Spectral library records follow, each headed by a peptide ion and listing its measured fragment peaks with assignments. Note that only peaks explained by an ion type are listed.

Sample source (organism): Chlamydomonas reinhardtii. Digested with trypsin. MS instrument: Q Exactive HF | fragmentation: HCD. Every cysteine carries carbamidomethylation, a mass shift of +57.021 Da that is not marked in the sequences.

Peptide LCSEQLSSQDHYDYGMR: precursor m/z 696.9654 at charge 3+
101.07 472 immonium Q
110.07 189 immonium H
133.04 272 immonium C(cam)
175.12 335 y1+
189.09 196 int SE-CO
217.08 270 int SE
220.07 194 int CS-CO
240.10 136 int EQ-H2O
246.13 377 a2+
248.07 178 int CS
258.11 154 int EQ
274.12 601 b2+
345.14 540 int SEQ
359.10 130 int CSE-H2O
363.18 201 y3+
377.11 144 int CSE
458.22 150 int SEQL
471.20 170 y7++
526.24 999 y4+
636.26 268 y10++
641.27 341 y5+
679.77 481 y11++
736.31 283 y12++
736.82 291 y12++ isotope
791.84 363 y13-NH3++
804.34 436 y6+
908.38 279 y15++
941.39 498 y7+
1056.42 281 y8+
1271.52 298 y10+
1358.54 537 y11+
Confidence in the match: confident, 99%

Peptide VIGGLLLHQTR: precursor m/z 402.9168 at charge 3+
110.07 139 immonium H
143.12 69 int IG-CO
171.11 70 int IG
175.12 196 y1+
185.16 999 a2+
199.18 108 int LL-CO
213.16 119 b2+
227.17 46 int LL
228.13 755 int IGG
251.15 58 int LH
266.13 53 int HQ
271.15 290 y4++
276.17 114 y2+
284.20 40 int GLL
327.69 150 y5++
341.22 227 int IGGL
384.23 129 y6++
387.20 37 y3-NH3+
440.77 54 y7++
497.79 205 y9++
524.26 75 y4-NH3+
541.28 779 y4+
637.34 53 y5-NH3+
654.37 659 y5+
767.45 324 y6+
994.58 56 y9+
Confidence in the match: confident, 99%

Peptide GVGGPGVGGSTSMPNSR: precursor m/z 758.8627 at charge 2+
129.10 156 a2+
175.12 413 y1+
269.12 136 int GGPG
340.20 188 a5+
368.20 181 b5+
473.25 292 y4+
506.28 97 b7-H2O+
623.80 191 y13++
792.36 96 y7+
936.42 126 y9+
993.44 999 y10+
1092.52 118 y11+
Confidence in the match: confident, 99%

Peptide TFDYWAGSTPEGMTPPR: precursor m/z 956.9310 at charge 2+
136.08 361 immonium Y
159.09 412 immonium W
175.12 400 y1+
216.10 284 int AGS
221.13 516 a2+
249.12 304 b2+
352.20 148 y3-NH3+
364.15 999 b3+
369.22 596 y3+
470.27 150 y4+
658.34 342 y6+
884.43 718 y8+
985.48 217 y9+
1072.51 258 y10+
1129.53 990 y11+
1200.57 944 y12+
1386.65 299 y13+
Confidence in the match: confident, 99%